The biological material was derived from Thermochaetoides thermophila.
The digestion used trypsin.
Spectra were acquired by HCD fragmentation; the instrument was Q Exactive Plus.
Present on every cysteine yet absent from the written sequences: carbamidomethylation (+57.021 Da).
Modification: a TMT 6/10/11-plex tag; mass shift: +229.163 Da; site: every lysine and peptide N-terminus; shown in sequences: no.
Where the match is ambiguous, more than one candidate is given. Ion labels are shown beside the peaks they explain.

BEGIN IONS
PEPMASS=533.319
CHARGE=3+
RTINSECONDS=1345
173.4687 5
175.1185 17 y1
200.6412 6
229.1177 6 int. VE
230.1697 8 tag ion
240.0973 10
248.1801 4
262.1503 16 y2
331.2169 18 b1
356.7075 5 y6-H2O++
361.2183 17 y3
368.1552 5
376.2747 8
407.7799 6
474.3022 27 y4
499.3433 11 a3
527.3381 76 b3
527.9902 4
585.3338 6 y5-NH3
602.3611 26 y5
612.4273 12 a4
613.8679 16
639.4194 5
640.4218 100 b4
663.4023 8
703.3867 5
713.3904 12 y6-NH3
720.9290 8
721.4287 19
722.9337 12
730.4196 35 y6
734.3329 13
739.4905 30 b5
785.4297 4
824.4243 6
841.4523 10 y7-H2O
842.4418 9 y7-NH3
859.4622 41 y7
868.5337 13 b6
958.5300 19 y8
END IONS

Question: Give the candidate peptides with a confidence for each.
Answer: TPVIVEQQLVSR - very high, 99%

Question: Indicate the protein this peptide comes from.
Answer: Uncharacterized protein (CTHT_0057610, G0SCL0, Chaetomium thermophilum), residues 182 to 193.